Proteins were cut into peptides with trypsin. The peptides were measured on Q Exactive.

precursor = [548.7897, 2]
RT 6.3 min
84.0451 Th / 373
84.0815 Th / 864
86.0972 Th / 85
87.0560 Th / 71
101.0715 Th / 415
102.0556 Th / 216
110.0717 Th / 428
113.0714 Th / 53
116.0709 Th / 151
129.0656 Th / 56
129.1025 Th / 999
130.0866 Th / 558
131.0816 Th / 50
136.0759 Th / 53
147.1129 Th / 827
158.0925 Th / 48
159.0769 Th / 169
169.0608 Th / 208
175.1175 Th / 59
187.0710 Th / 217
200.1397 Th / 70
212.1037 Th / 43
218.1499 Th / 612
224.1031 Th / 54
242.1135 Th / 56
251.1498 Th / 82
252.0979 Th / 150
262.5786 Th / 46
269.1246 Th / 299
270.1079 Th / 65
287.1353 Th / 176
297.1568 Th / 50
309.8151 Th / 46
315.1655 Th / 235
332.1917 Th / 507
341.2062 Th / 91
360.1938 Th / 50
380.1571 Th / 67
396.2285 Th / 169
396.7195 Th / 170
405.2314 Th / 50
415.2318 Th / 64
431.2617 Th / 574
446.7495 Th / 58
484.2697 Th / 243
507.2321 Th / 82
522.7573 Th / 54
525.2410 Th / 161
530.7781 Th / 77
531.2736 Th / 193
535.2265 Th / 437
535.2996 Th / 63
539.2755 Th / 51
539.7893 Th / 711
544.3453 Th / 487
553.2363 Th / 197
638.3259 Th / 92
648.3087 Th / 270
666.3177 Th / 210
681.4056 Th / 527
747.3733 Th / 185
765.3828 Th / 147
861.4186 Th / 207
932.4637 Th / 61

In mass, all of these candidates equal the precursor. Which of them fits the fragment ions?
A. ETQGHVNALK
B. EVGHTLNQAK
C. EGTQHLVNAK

Chosen: C (EGTQHLVNAK). The matched b and y ions number 6 for A, 3 for B and 13 for C.

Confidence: 99%
Annotated peaks:
84.05 imm. E-H2O
84.08 imm. K-NH3
86.10 imm. L/I
87.06 imm. N
101.07 imm. Q
102.06 a1
110.07 imm. H
129.10 y1-H2O
130.09 y1-NH3
147.11 y1
159.08 a2
169.06 b2-H2O
187.07 b2
200.14 y2-H2O
218.15 y2
251.15 int(HL)
269.12 int(GTQ-H2O)
270.11 b3-H2O
287.14 int(GTQ)
315.17 y3-NH3
332.19 y3
341.21 y6++
396.72 y7-NH3++
405.23 y7++
431.26 y4
446.75 y8-H2O++
484.27 y9++
525.24 a5
535.23 b5-H2O
539.79 p-H2O++
544.35 y5
553.24 b5
638.33 a6
648.31 b6-H2O
666.32 b6
681.41 y6
747.37 b7-H2O
765.38 b7
861.42 b8-H2O
932.46 b9-H2O